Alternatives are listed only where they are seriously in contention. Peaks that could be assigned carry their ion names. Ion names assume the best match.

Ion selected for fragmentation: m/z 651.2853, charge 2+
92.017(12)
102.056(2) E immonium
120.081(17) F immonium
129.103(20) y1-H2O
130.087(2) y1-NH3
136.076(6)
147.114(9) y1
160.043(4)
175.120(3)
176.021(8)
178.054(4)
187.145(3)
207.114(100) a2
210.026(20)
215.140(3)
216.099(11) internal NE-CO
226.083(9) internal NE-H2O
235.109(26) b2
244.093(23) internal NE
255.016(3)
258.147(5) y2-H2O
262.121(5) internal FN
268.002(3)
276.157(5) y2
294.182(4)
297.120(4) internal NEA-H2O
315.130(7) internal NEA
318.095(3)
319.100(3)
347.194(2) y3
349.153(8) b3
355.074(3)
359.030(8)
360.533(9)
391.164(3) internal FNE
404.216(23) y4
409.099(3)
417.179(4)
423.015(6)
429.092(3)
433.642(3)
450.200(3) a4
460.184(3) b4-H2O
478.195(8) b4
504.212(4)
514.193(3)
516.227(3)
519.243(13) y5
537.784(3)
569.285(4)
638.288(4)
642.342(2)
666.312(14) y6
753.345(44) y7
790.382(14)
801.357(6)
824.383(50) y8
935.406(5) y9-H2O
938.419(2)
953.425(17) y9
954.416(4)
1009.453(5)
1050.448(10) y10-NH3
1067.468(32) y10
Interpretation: SFNEASFN(+0.98)GAEK, probability 99%
Theoretical neutral mass: 1300.5572 Da
Share of listed intensity explained: 74%
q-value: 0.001
Measured neutral mass: 1300.556 Da
Residues whose order the peaks leave open: S1-F2

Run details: Digestion was done with trypsin. Instrument for these spectra: Q Exactive.